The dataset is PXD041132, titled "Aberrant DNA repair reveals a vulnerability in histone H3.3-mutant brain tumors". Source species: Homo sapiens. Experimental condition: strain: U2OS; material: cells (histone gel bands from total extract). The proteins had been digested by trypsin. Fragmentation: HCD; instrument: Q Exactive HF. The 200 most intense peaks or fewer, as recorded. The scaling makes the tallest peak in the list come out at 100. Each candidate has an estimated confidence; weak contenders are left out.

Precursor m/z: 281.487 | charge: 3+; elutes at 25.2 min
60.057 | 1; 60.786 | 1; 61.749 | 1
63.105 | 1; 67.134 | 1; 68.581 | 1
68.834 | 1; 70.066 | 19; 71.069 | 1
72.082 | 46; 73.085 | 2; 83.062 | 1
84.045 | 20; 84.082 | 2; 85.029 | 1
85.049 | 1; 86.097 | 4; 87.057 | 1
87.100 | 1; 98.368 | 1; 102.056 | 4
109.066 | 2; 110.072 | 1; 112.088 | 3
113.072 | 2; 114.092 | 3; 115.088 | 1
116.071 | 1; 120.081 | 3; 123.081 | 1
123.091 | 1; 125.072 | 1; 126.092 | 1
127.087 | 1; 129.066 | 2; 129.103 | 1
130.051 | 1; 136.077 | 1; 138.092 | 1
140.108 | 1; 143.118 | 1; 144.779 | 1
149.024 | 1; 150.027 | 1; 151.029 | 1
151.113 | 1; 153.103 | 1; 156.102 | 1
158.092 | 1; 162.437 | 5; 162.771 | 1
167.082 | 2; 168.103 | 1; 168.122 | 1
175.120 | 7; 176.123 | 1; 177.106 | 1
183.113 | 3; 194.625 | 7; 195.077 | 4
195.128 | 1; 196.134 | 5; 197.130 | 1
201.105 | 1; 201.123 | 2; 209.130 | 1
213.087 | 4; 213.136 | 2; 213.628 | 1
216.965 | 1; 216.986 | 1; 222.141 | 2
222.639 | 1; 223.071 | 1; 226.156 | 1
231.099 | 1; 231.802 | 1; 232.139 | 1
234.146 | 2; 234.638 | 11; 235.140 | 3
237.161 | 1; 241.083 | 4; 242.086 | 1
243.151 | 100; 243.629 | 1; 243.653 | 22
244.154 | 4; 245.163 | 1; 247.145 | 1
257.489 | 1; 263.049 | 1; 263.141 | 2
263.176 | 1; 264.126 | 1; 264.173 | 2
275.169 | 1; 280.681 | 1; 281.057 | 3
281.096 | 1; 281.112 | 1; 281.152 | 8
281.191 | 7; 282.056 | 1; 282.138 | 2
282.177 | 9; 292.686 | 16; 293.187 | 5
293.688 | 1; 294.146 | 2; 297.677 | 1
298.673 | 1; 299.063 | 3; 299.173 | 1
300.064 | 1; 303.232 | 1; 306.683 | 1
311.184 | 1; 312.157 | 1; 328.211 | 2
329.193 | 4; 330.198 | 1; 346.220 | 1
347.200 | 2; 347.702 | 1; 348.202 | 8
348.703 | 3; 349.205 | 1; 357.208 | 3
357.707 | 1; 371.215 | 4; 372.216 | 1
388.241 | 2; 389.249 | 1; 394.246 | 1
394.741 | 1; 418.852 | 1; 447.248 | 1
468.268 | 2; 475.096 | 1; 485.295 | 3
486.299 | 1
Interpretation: EEVPGRR - 99%
Modified residues: none
Formula: C34H59N13O12
Theoretical neutral mass: 841.4406 Da
Precursor neutral mass: 841.439 Da
Residues whose order the peaks leave open: G5-R6
Labelled peaks: 70.066 (immonium P); 71.069 (immonium P isotope); 72.082 (immonium V); 73.085 (immonium V isotope); 84.045 (immonium E-H2O); 85.049 (immonium E-H2O isotope); 102.056 (a1); 112.088 (immonium R-NH3); 158.092 (y1-NH3); 162.437 (y4+++); 162.771 (y4+++ isotope); 175.120 (y1); 176.123 (y1 isotope); 194.625 (y3++); 195.128 (y3++ isotope); 197.130 (int(VP)); 231.099 (a2); 234.638 (y4-NH3++); 235.140 (y4-NH3++ isotope); 241.083 (b2-H2O); 242.086 (b2-H2O isotope); 243.151 (y4++); 243.653 (y4++ isotope); 244.154 (y4++ 2nd isotope); 292.686 (y5++); 293.187 (y5++ isotope); 293.688 (y5++ 2nd isotope); 311.184 (int(PGR)); 348.202 (y6-H2O++); 348.703 (y6-H2O++ isotope); 349.205 (y6-H2O++ 2nd isotope); 357.208 (y6++); 357.707 (y6++ isotope); 371.215 (y3-NH3); 372.216 (y3-NH3 isotope); 388.241 (y3); 468.268 (y4-NH3); 485.295 (y4); 486.299 (y4 isotope)